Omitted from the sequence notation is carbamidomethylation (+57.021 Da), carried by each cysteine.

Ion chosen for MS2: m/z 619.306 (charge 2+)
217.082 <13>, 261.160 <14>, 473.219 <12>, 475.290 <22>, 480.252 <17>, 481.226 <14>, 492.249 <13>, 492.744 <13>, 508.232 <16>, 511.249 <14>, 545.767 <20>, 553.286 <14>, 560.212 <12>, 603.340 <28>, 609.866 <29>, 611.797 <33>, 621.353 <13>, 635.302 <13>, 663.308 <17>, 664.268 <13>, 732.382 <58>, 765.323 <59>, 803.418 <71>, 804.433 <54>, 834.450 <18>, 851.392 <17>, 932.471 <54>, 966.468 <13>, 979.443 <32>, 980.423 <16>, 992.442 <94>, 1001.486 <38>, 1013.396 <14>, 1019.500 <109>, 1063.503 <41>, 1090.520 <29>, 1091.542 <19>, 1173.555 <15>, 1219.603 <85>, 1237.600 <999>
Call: FASEAEDK[+86.0368]VR
Reliability: 85%
PTMs: hydroxyisobutyrylation on K8
Molecular formula: C53H84N14O20
Calculated monoisotopic mass: 1236.5986 Da
Share of listed intensity explained: 66%
Backbone bonds with an ion: 7 of 9
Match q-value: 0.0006
Residues whose order the peaks leave open: D7-V9
Fragment annotation:
217.082 <13> (?), 261.160 <14> (?), 473.219 <12> (?), 475.290 <22> (?), 480.252 <17> (?), 481.226 <14> (?), 492.249 <13> (?), 492.744 <13> (?), 508.232 <16> (?), 511.249 <14> (?), 545.767 <20> (y9²⁺), 553.286 <14> (?), 560.212 <12> (?), 603.340 <28> (y4), 609.866 <29> (?), 611.797 <33> (?), 621.353 <13> (?), 635.302 <13> (?), 663.308 <17> (?), 664.268 <13> (?), 732.382 <58> (y5), 765.323 <59> (?), 803.418 <71> (y6), 804.433 <54> (?), 834.450 <18> (?), 851.392 <17> (?), 932.471 <54> (y7), 966.468 <13> (?), 979.443 <32> (?), 980.423 <16> (?), 992.442 <94> (?), 1001.486 <38> (y8-H2O), 1013.396 <14> (?), 1019.500 <109> (y8), 1063.503 <41> (b9), 1090.520 <29> (y9), 1091.542 <19> (?), 1173.555 <15> (?), 1219.603 <85> (?), 1237.600 <999> (p)

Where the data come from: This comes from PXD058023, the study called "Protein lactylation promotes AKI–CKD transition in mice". Taxon: Mus musculus. Sample details: material: kidney. Protease used: trypsin. Note that the instrument was timsTOF Pro. These are deconvoluted peaks, so an ion of higher charge, the precursor included, can appear at its 1+ m/z.